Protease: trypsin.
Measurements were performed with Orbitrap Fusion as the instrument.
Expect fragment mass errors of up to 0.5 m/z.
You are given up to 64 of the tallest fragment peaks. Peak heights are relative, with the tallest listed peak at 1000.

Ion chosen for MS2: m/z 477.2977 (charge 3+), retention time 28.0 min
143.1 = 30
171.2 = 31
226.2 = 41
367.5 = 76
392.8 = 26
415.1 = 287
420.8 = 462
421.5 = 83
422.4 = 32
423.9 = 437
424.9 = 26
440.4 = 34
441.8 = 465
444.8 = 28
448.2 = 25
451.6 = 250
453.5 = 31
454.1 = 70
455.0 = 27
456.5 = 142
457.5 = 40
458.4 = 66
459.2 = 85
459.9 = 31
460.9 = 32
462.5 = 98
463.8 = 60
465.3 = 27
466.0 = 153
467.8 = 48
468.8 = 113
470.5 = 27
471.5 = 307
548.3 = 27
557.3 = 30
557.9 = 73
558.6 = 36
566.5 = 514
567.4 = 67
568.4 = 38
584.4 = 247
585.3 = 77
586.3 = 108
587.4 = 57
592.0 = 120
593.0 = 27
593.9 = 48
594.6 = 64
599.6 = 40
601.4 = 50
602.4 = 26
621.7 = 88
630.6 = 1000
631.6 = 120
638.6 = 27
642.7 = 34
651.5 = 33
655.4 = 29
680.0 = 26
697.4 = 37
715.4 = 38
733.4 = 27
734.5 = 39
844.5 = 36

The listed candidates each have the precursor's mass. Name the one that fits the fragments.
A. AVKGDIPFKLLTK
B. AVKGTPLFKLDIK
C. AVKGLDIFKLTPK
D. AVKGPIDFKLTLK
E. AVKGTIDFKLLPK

C
Match counts for b and y ions: 11 for A, 8 for B, 15 for C, 9 for D and 8 for E.

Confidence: 99%
Peak labels:
171.2: b2
420.8: y11+++
423.9: y7++
458.4: y4
471.5: precursor-H2O+++
566.5: y10++
584.4: b6
585.3: b6 13C
586.3: y5
621.7: y11-H2O++
630.6: y11++
680.0: y12++
697.4: b7
733.4: y6
844.5: b8